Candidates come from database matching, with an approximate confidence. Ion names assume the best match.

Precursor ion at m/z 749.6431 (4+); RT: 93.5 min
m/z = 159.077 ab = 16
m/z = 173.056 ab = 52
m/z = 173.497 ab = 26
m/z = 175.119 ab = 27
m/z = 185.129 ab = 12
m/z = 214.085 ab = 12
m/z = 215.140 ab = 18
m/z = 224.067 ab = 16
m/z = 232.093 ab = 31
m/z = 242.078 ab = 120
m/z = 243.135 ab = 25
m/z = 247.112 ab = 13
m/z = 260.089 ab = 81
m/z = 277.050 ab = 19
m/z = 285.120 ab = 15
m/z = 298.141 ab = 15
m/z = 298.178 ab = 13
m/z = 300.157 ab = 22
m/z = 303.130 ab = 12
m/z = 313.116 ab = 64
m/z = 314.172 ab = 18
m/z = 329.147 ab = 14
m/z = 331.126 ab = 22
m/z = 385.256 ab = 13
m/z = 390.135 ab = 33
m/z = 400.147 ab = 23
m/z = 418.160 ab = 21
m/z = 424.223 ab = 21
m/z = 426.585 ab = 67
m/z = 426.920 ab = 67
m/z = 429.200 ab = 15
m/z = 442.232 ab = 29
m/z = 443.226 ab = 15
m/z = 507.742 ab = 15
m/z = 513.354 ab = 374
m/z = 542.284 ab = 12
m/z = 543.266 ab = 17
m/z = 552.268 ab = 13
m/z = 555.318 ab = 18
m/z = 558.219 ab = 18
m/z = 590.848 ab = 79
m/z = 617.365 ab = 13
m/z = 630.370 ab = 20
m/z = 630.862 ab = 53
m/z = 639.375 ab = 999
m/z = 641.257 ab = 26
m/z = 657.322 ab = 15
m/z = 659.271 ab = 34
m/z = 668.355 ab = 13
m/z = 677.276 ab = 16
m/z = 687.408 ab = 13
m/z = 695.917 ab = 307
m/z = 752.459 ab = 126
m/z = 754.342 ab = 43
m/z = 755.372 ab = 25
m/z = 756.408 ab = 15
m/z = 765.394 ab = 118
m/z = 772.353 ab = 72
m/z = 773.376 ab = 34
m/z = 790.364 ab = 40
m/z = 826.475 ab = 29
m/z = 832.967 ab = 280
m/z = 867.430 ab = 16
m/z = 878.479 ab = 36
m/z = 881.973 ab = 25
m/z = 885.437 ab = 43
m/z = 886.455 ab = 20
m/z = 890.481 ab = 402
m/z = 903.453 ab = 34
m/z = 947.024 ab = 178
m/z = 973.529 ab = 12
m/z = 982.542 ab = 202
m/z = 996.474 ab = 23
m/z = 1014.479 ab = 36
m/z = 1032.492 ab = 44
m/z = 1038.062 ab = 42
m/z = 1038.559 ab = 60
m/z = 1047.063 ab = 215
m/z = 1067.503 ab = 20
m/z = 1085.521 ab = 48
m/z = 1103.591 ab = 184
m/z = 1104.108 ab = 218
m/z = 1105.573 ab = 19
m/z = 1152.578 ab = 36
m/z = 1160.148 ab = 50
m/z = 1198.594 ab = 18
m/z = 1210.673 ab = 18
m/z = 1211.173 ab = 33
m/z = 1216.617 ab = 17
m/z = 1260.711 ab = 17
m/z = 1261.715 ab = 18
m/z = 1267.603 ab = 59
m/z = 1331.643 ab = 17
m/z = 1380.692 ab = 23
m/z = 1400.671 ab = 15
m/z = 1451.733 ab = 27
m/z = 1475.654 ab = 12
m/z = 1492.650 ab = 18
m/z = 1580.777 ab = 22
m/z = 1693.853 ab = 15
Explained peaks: 175.119 (y_1+ +R), 385.256 (y_3+ +PL), 513.354 (y_4+ +K), 590.848 (y_10++), 639.375 (y_11++ +P), 426.585 (y_11+++), 695.917 (y_12++ +L), 752.459 (y_13++ +I), 832.967 (y_14++ +C[Carboxymethyl]), 890.481 (y_15++ +D), 947.024 (y_16++ +L), 982.542 (y_17++ +A), 1047.063 (y_18++ +E), 1160.148 (y_20++ +LL), 1210.673 (y_21++ +T), 173.056 (b_2+ +DG), 260.089 (b_3+ +S), 331.126 (b_4+ +A), 418.160 (b_5+ +S), 677.276 (b_8+ +GTT), 790.364 (b_9+ +L), 903.453 (b_10+ +L), 1032.492 (b_11+ +E), 1216.617 (b_13+ +AL), 1331.643 (b_14+ +D), 1492.650 (b_15+ +C[Carboxymethyl]), 1260.711 (y_11-NH3+), 630.370 (y_11-H2O++), 630.862 (y_11-NH3++), 687.408 (y_12-NH3++), 881.973 (y_15-NH3++), 973.529 (y_17-H2O++), 1038.062 (y_18-H2O++), 1038.559 (y_18-NH3++), 242.078 (b_3-H2O+), 313.116 (b_4-H2O+), 400.147 (b_5-H2O+), 558.219 (b_7-H2O+), 659.271 (b_8-H2O+), 772.353 (b_9-H2O+), 885.437 (b_10-H2O+), 1014.479 (b_11-H2O+), 1085.521 (b_12-H2O+), 1198.594 (b_13-H2O+), 232.093 (a_3+), 303.130 (a_4+), 159.077 (int SA), 185.129 (int AL), 215.140 (int TL), 243.135 (int LE), 277.050 (int DC[Carboxymethyl]), 300.157 (int ALD), 314.172 (int LEA), 390.135 (int LDC[Carboxymethyl]), 429.200 (int EALD), 442.232 (int PTDK), 426.920 (y_11+++ 13C), 1211.173 (y_21++ 13C), 1261.715 (y_11-NH3+ 13C)
What it could be:
1) DGSASGTTLLEALDC[Carboxymethyl]ILPPTRPTDKPLR	99%
PTMs: carboxymethylation on C15
Mass error: +3.4 ppm
Explained intensity: 79%
Backbone bonds with an ion: 19 of 27
Protein match: Elongation factor 1-alpha 1 (Eef1a1, P10126)
Species: Mus musculus
Measured neutral mass: 2994.543 Da

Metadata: The sample was sourced from Mus musculus. Sorted naive CD4+ T cells lysed in RIPA, run into a stacking gel band, reduced, alkylated, trypsin digested; nanoLC (C18, 3 h gradient) on Orbitrap Fusion, HCD. enzyme=trypsin. Spectra were acquired on Orbitrap Fusion.